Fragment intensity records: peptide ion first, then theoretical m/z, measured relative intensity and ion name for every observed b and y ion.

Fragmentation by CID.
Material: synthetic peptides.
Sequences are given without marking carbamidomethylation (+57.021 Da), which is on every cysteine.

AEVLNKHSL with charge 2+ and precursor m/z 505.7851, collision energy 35
m/z = 810.483; ab = 15; ion = y7
m/z = 792.436; ab = 7; ion = b7
m/z = 711.415; ab = 26; ion = y6
m/z = 598.331; ab = 22; ion = y5
m/z = 484.288; ab = 15; ion = y4
m/z = 470.267; ab = 7; ion = y8++
m/z = 440.238; ab = 100; ion = b8++
m/z = 413.239; ab = 4; ion = b4
m/z = 405.745; ab = 81; ion = y7++
m/z = 396.722; ab = 26; ion = b7++
m/z = 356.193; ab = 15; ion = y3
m/z = 300.155; ab = 22; ion = b3
m/z = 219.134; ab = 15; ion = y2
m/z = 201.087; ab = 22; ion = b2

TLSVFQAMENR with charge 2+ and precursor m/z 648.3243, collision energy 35
m/z = 1121.530; ab = 4; ion = b10
m/z = 1081.510; ab = 80; ion = y9
m/z = 1007.487; ab = 6; ion = b9
m/z = 994.477; ab = 18; ion = y8
m/z = 895.409; ab = 100; ion = y7
m/z = 878.444; ab = 14; ion = b8
m/z = 748.341; ab = 50; ion = y6
m/z = 747.404; ab = 13; ion = b7
m/z = 676.366; ab = 9; ion = b6
m/z = 620.282; ab = 59; ion = y5
m/z = 597.800; ab = 4; ion = y10++
m/z = 549.245; ab = 44; ion = y4
m/z = 548.308; ab = 9; ion = b5
m/z = 541.258; ab = 29; ion = y9++
m/z = 497.742; ab = 2; ion = y8++
m/z = 448.208; ab = 13; ion = y7++
m/z = 418.204; ab = 36; ion = y3
m/z = 401.239; ab = 8; ion = b4
m/z = 302.171; ab = 7; ion = b3
m/z = 289.162; ab = 17; ion = y2
m/z = 215.139; ab = 18; ion = b2

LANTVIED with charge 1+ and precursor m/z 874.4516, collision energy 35
m/z = 761.368; ab = 6; ion = y7
m/z = 741.414; ab = 100; ion = b7
m/z = 690.330; ab = 9; ion = y6
m/z = 612.372; ab = 65; ion = b6
m/z = 576.288; ab = 3; ion = y5
m/z = 499.287; ab = 63; ion = b5
m/z = 475.240; ab = 3; ion = y4
m/z = 400.219; ab = 6; ion = b4
m/z = 376.171; ab = 3; ion = y3
m/z = 299.171; ab = 3; ion = b3

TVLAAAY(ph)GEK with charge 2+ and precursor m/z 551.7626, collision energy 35
m/z = 956.412; ab = 9; ion = b9
m/z = 902.402; ab = 100; ion = y8
m/z = 827.370; ab = 2; ion = b8
m/z = 789.318; ab = 51; ion = y7
m/z = 770.348; ab = 12; ion = b7
m/z = 718.281; ab = 55; ion = y6
m/z = 647.244; ab = 32; ion = y5
m/z = 576.207; ab = 19; ion = y4
m/z = 527.319; ab = 9; ion = b6
m/z = 501.239; ab = 1; ion = y9++
m/z = 456.282; ab = 14; ion = b5
m/z = 451.705; ab = 43; ion = y8++
m/z = 385.245; ab = 21; ion = b4
m/z = 333.177; ab = 15; ion = y3
m/z = 314.207; ab = 21; ion = b3
m/z = 276.155; ab = 2; ion = y2
m/z = 201.123; ab = 29; ion = b2

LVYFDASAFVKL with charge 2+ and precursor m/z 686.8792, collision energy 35
m/z = 1259.667; ab = 4; ion = y11
m/z = 1241.656; ab = 4; ion = b11
m/z = 1160.599; ab = 79; ion = y10
m/z = 1113.562; ab = 100; ion = b10
m/z = 1014.493; ab = 17; ion = b9
m/z = 997.535; ab = 28; ion = y9
m/z = 867.425; ab = 9; ion = b8
m/z = 850.467; ab = 26; ion = y8
m/z = 796.388; ab = 8; ion = b7
m/z = 735.440; ab = 12; ion = y7
m/z = 709.356; ab = 10; ion = b6
m/z = 664.403; ab = 63; ion = y6
m/z = 638.318; ab = 14; ion = b5
m/z = 630.337; ab = 12; ion = y11++
m/z = 621.332; ab = 44; ion = b11++
m/z = 580.803; ab = 32; ion = y10++
m/z = 577.371; ab = 15; ion = y5
m/z = 523.292; ab = 7; ion = b4
m/z = 506.334; ab = 14; ion = y4
m/z = 499.271; ab = 2; ion = y9++
m/z = 425.737; ab = 5; ion = y8++
m/z = 376.223; ab = 11; ion = b3
m/z = 359.265; ab = 8; ion = y3
m/z = 260.197; ab = 32; ion = y2
m/z = 213.160; ab = 7; ion = b2

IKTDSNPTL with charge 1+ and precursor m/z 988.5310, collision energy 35
m/z = 875.447; ab = 24; ion = y8
m/z = 857.436; ab = 51; ion = b8
m/z = 756.389; ab = 16; ion = b7
m/z = 747.352; ab = 23; ion = y7
m/z = 659.336; ab = 100; ion = b6
m/z = 646.304; ab = 2; ion = y6
m/z = 545.293; ab = 7; ion = b5
m/z = 531.277; ab = 8; ion = y5
m/z = 458.261; ab = 18; ion = b4
m/z = 444.245; ab = 9; ion = y4
m/z = 343.234; ab = 2; ion = b3
m/z = 330.202; ab = 14; ion = y3

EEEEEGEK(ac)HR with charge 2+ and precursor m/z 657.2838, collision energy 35
m/z = 1184.518; ab = 7; ion = y9
m/z = 1139.449; ab = 18; ion = b9
m/z = 1055.475; ab = 21; ion = y8
m/z = 1002.390; ab = 8; ion = b8
m/z = 926.433; ab = 30; ion = y7
m/z = 832.284; ab = 10; ion = b7
m/z = 797.390; ab = 50; ion = y6
m/z = 668.347; ab = 100; ion = y5
m/z = 646.220; ab = 21; ion = b5
m/z = 611.326; ab = 20; ion = y4
m/z = 592.763; ab = 32; ion = y9++
m/z = 570.228; ab = 6; ion = b9++
m/z = 528.241; ab = 56; ion = y8++
m/z = 517.178; ab = 9; ion = b4
m/z = 501.699; ab = 23; ion = b8++
m/z = 482.283; ab = 50; ion = y3
m/z = 463.720; ab = 12; ion = y7++
m/z = 399.199; ab = 4; ion = y6++
m/z = 388.135; ab = 16; ion = b3
m/z = 334.677; ab = 8; ion = y5++
m/z = 312.178; ab = 27; ion = y2
m/z = 259.092; ab = 24; ion = b2

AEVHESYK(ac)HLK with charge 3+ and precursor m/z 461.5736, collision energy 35
m/z = 946.499; ab = 4; ion = y7
m/z = 817.457; ab = 2; ion = y6
m/z = 730.425; ab = 1; ion = y5
m/z = 656.338; ab = 15; ion = y10++
m/z = 653.289; ab = 1; ion = b6
m/z = 618.804; ab = 5; ion = b10++
m/z = 591.817; ab = 100; ion = y9++
m/z = 567.361; ab = 4; ion = y4
m/z = 566.257; ab = 2; ion = b5
m/z = 562.262; ab = 7; ion = b9++
m/z = 542.283; ab = 29; ion = y8++
m/z = 473.753; ab = 2; ion = y7++
m/z = 437.214; ab = 2; ion = b4
m/z = 409.232; ab = 4; ion = y6++
m/z = 397.256; ab = 4; ion = y3
m/z = 365.716; ab = 3; ion = y5++
m/z = 300.155; ab = 1; ion = b3
m/z = 260.197; ab = 2; ion = y2
m/z = 201.087; ab = 12; ion = b2

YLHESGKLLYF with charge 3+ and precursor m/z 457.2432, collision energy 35
m/z = 928.489; ab = 1; ion = b8
m/z = 687.310; ab = 1; ion = b6
m/z = 630.288; ab = 2; ion = b5
m/z = 603.830; ab = 83; ion = y10++
m/z = 602.822; ab = 100; ion = b10++
m/z = 555.318; ab = 2; ion = y4
m/z = 547.287; ab = 7; ion = y9++
m/z = 543.256; ab = 2; ion = b4
m/z = 521.290; ab = 16; ion = b9++
m/z = 464.748; ab = 2; ion = b8++
m/z = 442.234; ab = 17; ion = y3
m/z = 414.214; ab = 4; ion = b3
m/z = 408.206; ab = 3; ion = b7++
m/z = 344.158; ab = 3; ion = b6++
m/z = 329.150; ab = 6; ion = y2
m/z = 277.155; ab = 2; ion = b2
m/z = 166.086; ab = 32; ion = y1

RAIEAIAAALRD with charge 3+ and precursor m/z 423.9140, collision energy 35
m/z = 867.505; ab = 4; ion = b9
m/z = 796.468; ab = 6; ion = b8
m/z = 725.430; ab = 24; ion = b7
m/z = 654.393; ab = 53; ion = b6
m/z = 616.341; ab = 47; ion = y6
m/z = 568.849; ab = 93; ion = b11++
m/z = 545.304; ab = 72; ion = y5
m/z = 541.309; ab = 41; ion = b5
m/z = 490.798; ab = 30; ion = b10++
m/z = 474.267; ab = 90; ion = y4
m/z = 470.272; ab = 2; ion = b4
m/z = 434.256; ab = 64; ion = b9++
m/z = 403.230; ab = 74; ion = y3
m/z = 398.737; ab = 98; ion = b8++
m/z = 365.216; ab = 7; ion = y7++
m/z = 363.219; ab = 100; ion = b7++
m/z = 341.230; ab = 3; ion = b3
m/z = 327.700; ab = 46; ion = b6++
m/z = 308.674; ab = 58; ion = y6++
m/z = 290.146; ab = 19; ion = y2
m/z = 273.156; ab = 21; ion = y5++
m/z = 271.158; ab = 2; ion = b5++
m/z = 237.637; ab = 3; ion = y4++
m/z = 134.045; ab = 10; ion = y1

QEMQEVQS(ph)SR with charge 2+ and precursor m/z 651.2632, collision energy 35
m/z = 1173.461; ab = 6; ion = y9
m/z = 1127.407; ab = 31; ion = b9
m/z = 1044.418; ab = 2; ion = y8
m/z = 913.378; ab = 23; ion = y7
m/z = 873.377; ab = 7; ion = b7
m/z = 785.319; ab = 18; ion = y6
m/z = 745.319; ab = 28; ion = b6
m/z = 656.276; ab = 4; ion = y5
m/z = 587.234; ab = 100; ion = y9++
m/z = 557.208; ab = 47; ion = y4
m/z = 522.713; ab = 23; ion = y8++
m/z = 517.208; ab = 34; ion = b4
m/z = 457.192; ab = 12; ion = y7++
m/z = 429.149; ab = 40; ion = y3
m/z = 393.163; ab = 2; ion = y6++
m/z = 389.149; ab = 14; ion = b3
m/z = 328.642; ab = 8; ion = y5++
m/z = 262.151; ab = 19; ion = y2
m/z = 258.108; ab = 16; ion = b2